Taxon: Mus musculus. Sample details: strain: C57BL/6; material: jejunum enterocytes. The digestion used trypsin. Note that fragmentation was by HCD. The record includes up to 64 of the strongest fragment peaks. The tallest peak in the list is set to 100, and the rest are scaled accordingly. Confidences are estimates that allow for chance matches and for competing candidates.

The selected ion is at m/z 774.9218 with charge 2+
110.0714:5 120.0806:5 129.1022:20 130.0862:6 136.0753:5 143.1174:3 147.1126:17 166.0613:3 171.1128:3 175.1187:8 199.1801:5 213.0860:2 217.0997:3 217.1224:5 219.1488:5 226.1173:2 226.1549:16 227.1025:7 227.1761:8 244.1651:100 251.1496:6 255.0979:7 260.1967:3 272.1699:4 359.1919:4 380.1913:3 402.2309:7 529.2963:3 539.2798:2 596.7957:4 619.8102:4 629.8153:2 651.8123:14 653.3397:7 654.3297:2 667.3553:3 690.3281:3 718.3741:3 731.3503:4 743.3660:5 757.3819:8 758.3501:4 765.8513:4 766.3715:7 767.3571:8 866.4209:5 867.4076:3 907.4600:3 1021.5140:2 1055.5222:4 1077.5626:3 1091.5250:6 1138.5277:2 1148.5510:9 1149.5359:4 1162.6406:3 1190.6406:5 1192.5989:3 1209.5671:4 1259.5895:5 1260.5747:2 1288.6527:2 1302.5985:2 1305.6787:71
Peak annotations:
* 147.11 = y1 +K
* 244.17 = y2 +P
* 359.19 = y3 +D
* 529.30 = y5 +GL
* 718.37 = y12 2+
* 251.15 = b2 +IH
* 380.19 = b3 +E
* 907.46 = b7
* 1077.56 = b9 +LG
* 539.28 = b9 2+
* 1190.64 = b10 +L
* 1305.68 = b11 +D
* 653.34 = b11 2+
* 129.10 = y1-H2O
* 130.09 = y1-NH3
* 226.15 = y2-H2O
* 1288.65 = b11-NH3
* 143.12 = internal LG-CO
* 171.11 = internal LG
* 199.18 = internal IL-CO
* 213.09 = internal DP
* 227.18 = internal IL
* 110.07 = imm(H)
Sequences that fit:
1. IHEEREILGLDPK	very strong, 98%
PTMs: none | Formula: C68H113N19O22 | Precursor error: -1.1 ppm | Matched intensity: 62% | Cleavages seen: 9 of 12 | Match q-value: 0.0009 | From protein: GDP-fucose protein O-fucosyltransferase 2 (Pofut2, Q8VHI3) | Location: 393-405 | Taxon: Mus musculus | Order not shown by the fragments: E4-I7